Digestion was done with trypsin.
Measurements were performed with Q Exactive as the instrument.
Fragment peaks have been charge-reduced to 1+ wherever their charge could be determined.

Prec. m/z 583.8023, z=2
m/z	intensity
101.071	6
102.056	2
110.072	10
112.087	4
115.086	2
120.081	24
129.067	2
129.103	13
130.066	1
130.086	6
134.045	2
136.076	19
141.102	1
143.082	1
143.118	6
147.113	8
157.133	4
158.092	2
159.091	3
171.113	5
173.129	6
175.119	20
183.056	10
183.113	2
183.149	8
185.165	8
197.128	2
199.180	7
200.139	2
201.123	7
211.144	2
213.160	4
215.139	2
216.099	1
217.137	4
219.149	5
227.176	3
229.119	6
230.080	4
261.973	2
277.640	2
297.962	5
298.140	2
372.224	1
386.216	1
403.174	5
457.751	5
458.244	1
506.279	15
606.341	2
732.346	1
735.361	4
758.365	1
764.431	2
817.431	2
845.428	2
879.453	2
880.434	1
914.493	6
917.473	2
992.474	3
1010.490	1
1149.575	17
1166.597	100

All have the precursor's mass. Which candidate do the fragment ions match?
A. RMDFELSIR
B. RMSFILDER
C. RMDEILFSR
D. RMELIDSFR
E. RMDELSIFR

Option E.

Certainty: 99%
Peak labels:
* 175.119 = y1
* 764.431 = y6
* 879.453 = y7
* 1010.490 = y8
* 403.174 = b3
* 732.346 = b6
* 845.428 = b7
* 992.474 = b8
* 158.092 = y1-NH3
* 1166.597 = prec
* 102.056 = imm(E)
* 112.087 = imm(R-NH3)
* 120.081 = imm(F)